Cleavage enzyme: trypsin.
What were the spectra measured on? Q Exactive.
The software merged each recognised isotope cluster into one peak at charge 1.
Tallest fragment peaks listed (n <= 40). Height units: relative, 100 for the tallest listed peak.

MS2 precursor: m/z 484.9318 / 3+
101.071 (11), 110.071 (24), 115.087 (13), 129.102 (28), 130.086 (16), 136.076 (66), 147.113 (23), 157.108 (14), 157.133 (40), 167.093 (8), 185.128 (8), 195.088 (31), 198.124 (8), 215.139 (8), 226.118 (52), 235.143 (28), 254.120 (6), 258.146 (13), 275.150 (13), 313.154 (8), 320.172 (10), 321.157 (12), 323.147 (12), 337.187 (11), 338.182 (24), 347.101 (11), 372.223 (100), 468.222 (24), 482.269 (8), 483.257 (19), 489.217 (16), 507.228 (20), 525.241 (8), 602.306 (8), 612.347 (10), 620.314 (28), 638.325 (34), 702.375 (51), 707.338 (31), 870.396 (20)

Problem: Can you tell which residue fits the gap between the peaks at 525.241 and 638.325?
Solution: It works out to 113.084, which fits leucine or isoleucine (L/I) (residue mass 113.084).

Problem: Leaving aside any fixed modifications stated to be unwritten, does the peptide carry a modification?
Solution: None to report.

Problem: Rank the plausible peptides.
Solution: GHQTTLITTQPQK
Match confidence: 99%

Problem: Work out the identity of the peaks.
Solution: 372.223 [y3] | 226.118 [internal-QP] | 702.375 [y6] | 638.325 [b6] | 195.088 [b2] | 129.102 [y1-H2O] | 620.314 [b6-H2O] | 110.071 [imm. H] | 468.222 [internal-HQTT] | 147.113 [y1] | 507.228 [b5-H2O] | 483.257 [y4-NH3] | 130.086 [y1-NH3] | 258.146 [y2-NH3] | 323.147 [b3] | 101.071 [imm. Q] | 525.241 [b5] | 482.269 [y4-H2O] | 198.124 [internal-QP-CO] | 215.139 [internal-TL] | 167.093 [a2] | 254.120 [b5-H2O 2+]

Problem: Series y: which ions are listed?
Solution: y1, y3 and y6.